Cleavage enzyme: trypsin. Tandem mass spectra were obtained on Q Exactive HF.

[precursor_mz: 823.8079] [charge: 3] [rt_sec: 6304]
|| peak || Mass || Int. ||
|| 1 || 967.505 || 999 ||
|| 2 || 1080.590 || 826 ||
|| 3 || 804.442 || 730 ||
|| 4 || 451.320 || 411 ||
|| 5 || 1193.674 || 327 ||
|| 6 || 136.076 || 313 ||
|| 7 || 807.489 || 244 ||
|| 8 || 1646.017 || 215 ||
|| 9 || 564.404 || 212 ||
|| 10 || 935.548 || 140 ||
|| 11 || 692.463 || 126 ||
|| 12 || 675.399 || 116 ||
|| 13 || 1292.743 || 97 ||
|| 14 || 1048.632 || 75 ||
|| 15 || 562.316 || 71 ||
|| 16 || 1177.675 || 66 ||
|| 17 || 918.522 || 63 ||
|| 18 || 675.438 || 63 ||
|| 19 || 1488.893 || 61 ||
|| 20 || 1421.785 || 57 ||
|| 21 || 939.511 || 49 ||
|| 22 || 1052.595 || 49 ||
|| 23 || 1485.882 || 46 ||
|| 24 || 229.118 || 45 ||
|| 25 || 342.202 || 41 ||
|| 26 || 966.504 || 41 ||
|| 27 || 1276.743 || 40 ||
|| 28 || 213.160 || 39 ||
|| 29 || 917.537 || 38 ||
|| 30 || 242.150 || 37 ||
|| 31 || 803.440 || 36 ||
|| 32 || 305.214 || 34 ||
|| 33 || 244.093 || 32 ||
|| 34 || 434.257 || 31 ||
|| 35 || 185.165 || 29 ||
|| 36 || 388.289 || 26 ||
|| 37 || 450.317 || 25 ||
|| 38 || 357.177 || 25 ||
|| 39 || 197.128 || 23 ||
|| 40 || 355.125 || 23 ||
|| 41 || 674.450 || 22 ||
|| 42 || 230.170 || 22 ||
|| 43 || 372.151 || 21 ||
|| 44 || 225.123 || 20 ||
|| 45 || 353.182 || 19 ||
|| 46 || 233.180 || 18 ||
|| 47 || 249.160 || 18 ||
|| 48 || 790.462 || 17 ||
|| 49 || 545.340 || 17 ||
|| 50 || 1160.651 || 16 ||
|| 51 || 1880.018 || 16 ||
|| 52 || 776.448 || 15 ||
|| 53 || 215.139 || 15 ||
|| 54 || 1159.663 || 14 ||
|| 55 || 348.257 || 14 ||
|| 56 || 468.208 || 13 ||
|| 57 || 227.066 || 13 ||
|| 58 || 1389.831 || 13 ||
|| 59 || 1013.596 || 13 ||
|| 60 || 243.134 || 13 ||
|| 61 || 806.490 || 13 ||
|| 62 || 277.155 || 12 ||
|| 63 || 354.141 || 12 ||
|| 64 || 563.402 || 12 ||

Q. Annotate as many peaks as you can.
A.
y1	451.320
y2	564.404
y3	692.463
y4	807.489
y5	935.548
y6	1048.632
y7	1177.675
y8	1276.743
y9	1389.831
b1	434.257
b2	562.316
b3	675.399
b4	804.442
b5	967.505
b6	1080.590
b7	1193.674
b8	1292.743
b9	1421.785
y3-H2O	674.450
y3-NH3	675.438
y4-NH3	790.462
y5-H2O	917.537
y5-NH3	918.522
y7-H2O	1159.663
y7-NH3	1160.651
y10-NH3	1485.882
a4	776.448
a5	939.511
a6	1052.595
int(IV-CO)	185.165
int(IV)	213.160
int(LE-CO)	215.139
int(LE-H2O)	225.123
int(VE)	229.118
int(QL)	242.150
int(LE)	243.134
int(QD)	244.093
int(YI-CO)	249.160
int(YI)	277.155
int(IVE)	342.202
int(LQD)	357.177
int(QDQ)	372.151
imm. Y	136.076
intact tag	305.214

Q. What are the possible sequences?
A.
* (tmtpro)-EQLEYIIVELQDQLK(tmtpro): 99%

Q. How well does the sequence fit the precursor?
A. The calculated m/z equals 823.8081; accordingly, the error equals -0.2 ppm.

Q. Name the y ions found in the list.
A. y1, y2, y3, y4, y5, y6, y7, y8 and y9.

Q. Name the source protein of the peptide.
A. RUN domain-containing protein 3B (Rundc3b, Q3B7K9), residues 302 to 316.